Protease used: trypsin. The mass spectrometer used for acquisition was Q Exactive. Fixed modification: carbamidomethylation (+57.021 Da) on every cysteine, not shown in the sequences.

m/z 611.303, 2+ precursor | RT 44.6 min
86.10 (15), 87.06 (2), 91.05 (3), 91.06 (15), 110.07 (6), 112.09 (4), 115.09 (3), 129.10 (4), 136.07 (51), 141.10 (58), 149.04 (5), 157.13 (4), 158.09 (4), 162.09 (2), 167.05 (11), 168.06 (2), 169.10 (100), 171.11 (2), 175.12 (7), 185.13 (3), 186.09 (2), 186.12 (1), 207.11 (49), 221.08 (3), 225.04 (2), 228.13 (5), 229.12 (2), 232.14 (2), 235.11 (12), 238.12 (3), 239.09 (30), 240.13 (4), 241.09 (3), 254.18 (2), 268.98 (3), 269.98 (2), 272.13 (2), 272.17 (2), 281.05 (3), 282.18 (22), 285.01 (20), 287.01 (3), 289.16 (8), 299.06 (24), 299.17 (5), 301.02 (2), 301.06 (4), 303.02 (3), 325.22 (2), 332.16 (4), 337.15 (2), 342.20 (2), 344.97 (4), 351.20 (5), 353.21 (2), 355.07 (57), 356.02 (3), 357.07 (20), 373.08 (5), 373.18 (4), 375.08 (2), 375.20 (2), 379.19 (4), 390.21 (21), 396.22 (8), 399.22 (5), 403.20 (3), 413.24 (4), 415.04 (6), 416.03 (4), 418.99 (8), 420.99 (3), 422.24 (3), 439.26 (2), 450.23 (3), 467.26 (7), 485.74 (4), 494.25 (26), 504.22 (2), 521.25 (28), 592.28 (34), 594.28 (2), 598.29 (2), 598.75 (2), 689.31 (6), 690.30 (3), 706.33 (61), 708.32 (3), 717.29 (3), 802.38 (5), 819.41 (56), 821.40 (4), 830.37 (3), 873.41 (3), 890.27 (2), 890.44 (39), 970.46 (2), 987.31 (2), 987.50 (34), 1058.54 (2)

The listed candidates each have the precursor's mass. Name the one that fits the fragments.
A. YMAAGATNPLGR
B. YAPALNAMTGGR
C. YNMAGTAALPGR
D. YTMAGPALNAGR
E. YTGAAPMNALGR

YAPALNAMTGGR, option B. The matched b and y ions number 3 for A, 15 for B, 3 for C, 3 for D and 3 for E.

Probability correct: 99%
Ions assigned:
Imm-L/I 86.10
Imm-N 87.06
Imm-R-NH3 112.09
Imm-Y 136.07
internal-AP-CO 141.10
internal-AL-CO 157.13
y1-NH3 158.09
internal-AP 169.10
y1 175.12
internal-AL 185.13
internal-NA 186.09
a2 207.11
internal-LN 228.13
y2 232.14
b2 235.11
internal-APA 240.13
y3-NH3 272.13
internal-PAL 282.18
y3 289.16
internal-ALN 299.17
b3 332.16
internal-APAL 353.21
y4-NH3 373.18
a4 375.20
y4 390.21
internal-PALN 396.22
b4 403.20
internal-PALNA 467.26
y10-NH3^2 485.74
y10^2 494.25
y5-NH3 504.22
y5 521.25
y6 592.28
y7 706.33
y8-NH3 802.38
y8 819.41
y9 890.44
y10-NH3 970.46
y10 987.50
y11 1058.54